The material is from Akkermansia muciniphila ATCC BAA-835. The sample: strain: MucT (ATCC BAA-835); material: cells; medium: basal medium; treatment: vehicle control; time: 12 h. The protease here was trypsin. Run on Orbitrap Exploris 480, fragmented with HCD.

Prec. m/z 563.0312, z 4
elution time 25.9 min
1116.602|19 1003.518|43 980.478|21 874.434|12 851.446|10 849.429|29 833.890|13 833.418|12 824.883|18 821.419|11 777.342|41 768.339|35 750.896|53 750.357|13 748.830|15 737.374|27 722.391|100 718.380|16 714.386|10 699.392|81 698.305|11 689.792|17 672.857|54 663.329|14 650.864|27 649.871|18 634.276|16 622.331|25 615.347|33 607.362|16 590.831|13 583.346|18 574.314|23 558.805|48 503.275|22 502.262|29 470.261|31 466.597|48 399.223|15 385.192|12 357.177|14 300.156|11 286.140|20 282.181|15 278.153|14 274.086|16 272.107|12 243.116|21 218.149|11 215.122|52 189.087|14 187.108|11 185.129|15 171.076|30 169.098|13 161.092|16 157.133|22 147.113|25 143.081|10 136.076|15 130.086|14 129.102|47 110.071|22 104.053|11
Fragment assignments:
  129.102 y1-H2O
  777.342 y13²⁺
  768.339 y13-H2O²⁺
  470.261 b5
  737.374 y6
  147.113 y1
  574.314 y5
  110.071 imm. H
  503.275 y4
  157.133 a2
  286.140 int. ADV
  824.883 y14-H2O²⁺
  583.346 b6
  689.792 y11-NH3²⁺
  634.276 y10²⁺
  136.076 imm. Y
  185.129 b2
  399.223 b4
  748.830 y12²⁺
  357.177 int. ADVA
  130.086 y1-NH3
  833.890 y14²⁺
  874.434 y7
  272.107 int. APC
  300.156 b3
  698.305 y11²⁺
Leading candidate: LADVAIIGTQDDYHYAPCRK (0.99)
Formula: C99H153N27O31S | Calculated mass: 2248.0947 Da | Intensity explained: 35% | From protein: Oxidoreductase domain protein (Amuc_2166, B2UPU5) | Order taken from the database: L1-A2, D11-Y13, P17-R19